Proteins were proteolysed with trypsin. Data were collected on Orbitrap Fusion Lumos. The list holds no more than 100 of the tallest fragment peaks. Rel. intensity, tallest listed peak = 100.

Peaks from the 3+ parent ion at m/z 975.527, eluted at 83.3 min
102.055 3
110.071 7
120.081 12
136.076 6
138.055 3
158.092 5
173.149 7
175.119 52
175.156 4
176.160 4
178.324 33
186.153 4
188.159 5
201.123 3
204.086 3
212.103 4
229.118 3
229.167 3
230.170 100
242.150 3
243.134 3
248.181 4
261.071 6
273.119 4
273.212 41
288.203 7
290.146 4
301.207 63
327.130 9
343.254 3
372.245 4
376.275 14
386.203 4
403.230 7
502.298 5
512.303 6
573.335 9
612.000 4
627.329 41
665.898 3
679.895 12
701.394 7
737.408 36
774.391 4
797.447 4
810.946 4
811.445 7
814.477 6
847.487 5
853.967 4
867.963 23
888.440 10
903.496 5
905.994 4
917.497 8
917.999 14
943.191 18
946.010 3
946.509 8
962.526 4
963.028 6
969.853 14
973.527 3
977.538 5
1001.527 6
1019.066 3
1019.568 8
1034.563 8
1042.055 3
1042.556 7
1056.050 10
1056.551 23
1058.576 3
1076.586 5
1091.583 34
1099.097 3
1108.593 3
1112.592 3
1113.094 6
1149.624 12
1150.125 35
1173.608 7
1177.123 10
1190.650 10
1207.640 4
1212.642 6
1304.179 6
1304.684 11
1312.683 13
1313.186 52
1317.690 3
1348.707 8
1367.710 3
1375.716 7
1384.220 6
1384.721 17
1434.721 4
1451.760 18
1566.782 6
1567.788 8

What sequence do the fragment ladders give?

Precursor m/z = 975.527, charge = 3+, neutral mass = 2923.559 Da.

Here is the y series, read from the C-terminus and starting from water plus a proton (19.018):
y1 175.119: +156.101 = R
y2 290.146: +115.027 = D
y3 403.230: +113.084 = L/I
y4 502.298: +99.068 = V
y5 573.335: +71.037 = A
y6 701.394: +128.059 = Q
y7 814.477: +113.083 = L/I
y8 977.538: +163.061 = Y
y9 1034.563: +57.025 = G
y10 1091.583: +57.020 = G
y11 1190.650: +99.067 = V
y12 1304.684: +114.034 = N
y13 1451.760: +147.076 = F
y14 1566.782: +115.022 = D
What remains between the final y ion and the whole peptide (MH+)? 1357.78 = an unread stretch

b fragments, read from the N-terminus, starting with one proton (1.007):
b1 301.207: +300.200 = A with the terminal +229.16
b3 512.303: +211.096 = a gap, perhaps N + P
b4 627.329: +115.026 = D
b5 774.391: +147.062 = F
b6 888.440: +114.049 = N
b7 1001.527: +113.087 = L/I

From b 1001.527, y 1566.782 and the neutral mass: 357.26 = K(+229.16)

Putting the steps together: [+229.1629]-A<211.096>DFNLK[+229.1629]DFNVGGYLQAVLDR. This is not a full sequence. L = Leu or Ile.

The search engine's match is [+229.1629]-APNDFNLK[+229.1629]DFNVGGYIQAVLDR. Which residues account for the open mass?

The gap of 211.096 is PN, calculated 211.096.
Total: 2923.560 Da calculated, 2923.559 Da from the precursor.

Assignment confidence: near certain, 99%
Assigned peaks:
mz,ion
230.170,intact tag
301.207,b1
175.119,y1
273.212,a1
627.329,b4
737.408,b9++
1091.583,y10
1056.551,b15++ 13C
867.963,b11++
1451.760,y13
969.853,precursor-NH3+++
917.999,b12++ 13C
1312.683,y21++
679.895,b8++
120.081,Imm-F
1149.624,y18++
1304.684,y12
1056.050,b15++
888.440,b6
1190.650,y11
327.130,internal-PND
573.335,y5
1034.563,y9
917.497,b12++
1567.788,y14 13C
811.445,b10++ 13C
403.230,y3
701.394,y6
963.028,y15++ 13C
814.477,y7
136.076,Imm-Y
1113.094,b16++ 13C
1566.782,y14
1001.527,b7
512.303,b3
1304.179,y21-NH3++
502.298,y4
158.092,y1-NH3
977.538,y8
273.119,y2-NH3
386.203,y3-NH3
810.946,b10++
797.447,y7-NH3
290.146,y2
212.103,internal-PN
774.391,b5
962.526,y15++
242.150,internal-IQ
1112.592,b16++
973.527,a7
946.010,b13++
201.123,internal-LD-CO
229.118,internal-LD
1019.066,y16++